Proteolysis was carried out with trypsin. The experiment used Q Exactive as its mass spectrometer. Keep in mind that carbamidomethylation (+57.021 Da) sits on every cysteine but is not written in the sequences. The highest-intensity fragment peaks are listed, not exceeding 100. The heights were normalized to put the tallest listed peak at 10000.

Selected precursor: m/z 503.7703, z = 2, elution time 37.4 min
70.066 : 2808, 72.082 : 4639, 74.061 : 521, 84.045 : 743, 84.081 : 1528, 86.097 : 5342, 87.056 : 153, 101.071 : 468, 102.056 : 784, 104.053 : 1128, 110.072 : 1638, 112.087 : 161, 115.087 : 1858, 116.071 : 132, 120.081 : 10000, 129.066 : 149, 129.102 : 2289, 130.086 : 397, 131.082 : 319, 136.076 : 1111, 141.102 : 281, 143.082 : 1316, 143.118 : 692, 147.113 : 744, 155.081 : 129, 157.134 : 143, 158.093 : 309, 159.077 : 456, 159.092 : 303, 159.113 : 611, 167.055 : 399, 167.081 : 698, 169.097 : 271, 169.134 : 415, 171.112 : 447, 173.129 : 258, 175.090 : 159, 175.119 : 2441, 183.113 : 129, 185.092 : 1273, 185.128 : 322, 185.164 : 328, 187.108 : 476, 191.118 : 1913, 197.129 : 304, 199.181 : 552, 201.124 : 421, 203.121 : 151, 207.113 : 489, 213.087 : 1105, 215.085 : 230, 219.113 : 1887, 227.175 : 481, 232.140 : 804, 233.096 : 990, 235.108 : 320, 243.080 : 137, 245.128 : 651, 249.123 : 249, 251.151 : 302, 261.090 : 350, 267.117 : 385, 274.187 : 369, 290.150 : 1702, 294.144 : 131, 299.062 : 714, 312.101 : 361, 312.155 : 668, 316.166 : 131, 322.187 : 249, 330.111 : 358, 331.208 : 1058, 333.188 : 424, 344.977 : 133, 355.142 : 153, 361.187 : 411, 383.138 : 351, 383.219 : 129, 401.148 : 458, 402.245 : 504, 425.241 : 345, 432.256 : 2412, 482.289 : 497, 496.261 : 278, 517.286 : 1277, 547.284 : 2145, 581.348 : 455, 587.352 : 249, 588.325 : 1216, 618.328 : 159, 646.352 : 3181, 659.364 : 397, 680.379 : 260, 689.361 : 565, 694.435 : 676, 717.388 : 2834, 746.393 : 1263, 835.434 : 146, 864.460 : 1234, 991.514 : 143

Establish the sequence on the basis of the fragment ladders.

A neutral mass of 1005.526 Da follows from the precursor at m/z 503.7703 with charge 2+.

y ions in order from the C-terminus, measured from water plus a proton (19.018):
y1 175.119: +156.101 = R
y2 274.187: +99.068 = V
y3 331.208: +57.021 = G
y4 432.256: +101.048 = T
y5 547.284: +115.028 = D
y6 646.352: +99.068 = V
y7 717.388: +71.036 = A
y8 864.460: +147.072 = F
Delta (MH+ - last y): 142.07 = maybe A + A

b ladder as read from the N-terminus, with a proton (1.007) as the base:
b2 143.082: +142.075 = maybe A + A
b3 290.150: +147.068 = F
b4 361.187: +71.037 = A

Together the steps give [gap 142.075]FAVDTGVR, with each open stretch written as its mass.

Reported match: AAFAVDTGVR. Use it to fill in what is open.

AA weighs 142.074, for the gap of 142.075.
Calculated mass 1005.524 Da; observed 1005.526 Da.

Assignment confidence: 99%
Fragment ions: {"imm(V)": 72.08, "imm(T)": 74.06, "imm(R-NH3)": 112.09, "a2": 115.09, "imm(F)": 120.08, "int. TG-CO": 131.08, "b2": 143.08, "int. AV-CO": 143.12, "y1-NH3": 158.09, "int. TG": 159.08, "int. AV": 171.11, "y1": 175.12, "int. AF-CO": 191.12, "int. AF": 219.11, "y2": 274.19, "b3": 290.15, "y3": 331.21, "b4": 361.19, "y4": 432.26, "y5": 547.28, "y6": 646.35, "y7": 717.39, "y8": 864.46}
Further peaks fit a co-eluting peptide: EMSAAWVGR [z=2] - y2 232.14, b2 261.09, y4 517.29, y5 588.33, y6 659.36, y7 746.39